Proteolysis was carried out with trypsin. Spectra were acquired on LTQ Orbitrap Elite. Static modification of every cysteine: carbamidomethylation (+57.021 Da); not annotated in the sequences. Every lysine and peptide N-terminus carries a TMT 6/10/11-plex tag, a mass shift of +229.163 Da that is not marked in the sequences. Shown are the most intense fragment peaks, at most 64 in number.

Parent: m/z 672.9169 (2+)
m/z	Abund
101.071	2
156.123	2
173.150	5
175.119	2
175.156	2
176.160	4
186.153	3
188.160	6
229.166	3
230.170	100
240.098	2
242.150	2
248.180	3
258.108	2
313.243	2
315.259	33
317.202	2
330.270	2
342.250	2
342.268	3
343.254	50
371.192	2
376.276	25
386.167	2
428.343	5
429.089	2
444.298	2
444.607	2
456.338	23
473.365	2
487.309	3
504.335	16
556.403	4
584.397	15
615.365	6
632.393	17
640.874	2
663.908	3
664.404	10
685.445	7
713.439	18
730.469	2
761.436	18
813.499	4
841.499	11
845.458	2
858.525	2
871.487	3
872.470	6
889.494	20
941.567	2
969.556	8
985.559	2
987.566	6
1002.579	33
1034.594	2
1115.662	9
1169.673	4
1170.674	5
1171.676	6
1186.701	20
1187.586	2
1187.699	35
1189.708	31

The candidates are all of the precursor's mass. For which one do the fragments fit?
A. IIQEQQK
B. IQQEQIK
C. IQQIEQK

A, that is, IIQEQQK.

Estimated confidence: 99%
Interpreted peaks:
376.276 → y1 +K
504.335 → y2 +Q
632.393 → y3 +Q
761.436 → y4 +E
889.494 → y5 +Q
1002.579 → y6 +I
343.254 → b1 +I
456.338 → b2 +I
584.397 → b3 +Q
713.439 → b4 +E
841.499 → b5 +Q
969.556 → b6 +Q
487.309 → y2-NH3
615.365 → y3-NH3
871.487 → y5-H2O
872.470 → y5-NH3
985.559 → y6-NH3
315.259 → a1
428.343 → a2
556.403 → a3
685.445 → a4
813.499 → a5
941.567 → a6
663.908 → precursor-H2O 2+
664.404 → precursor-NH3 2+
240.098 → QE-H2O internal
242.150 → IQ internal
258.108 → QE internal
371.192 → IQE internal
386.167 → QEQ internal
101.071 → imm Q
230.170 → intact tag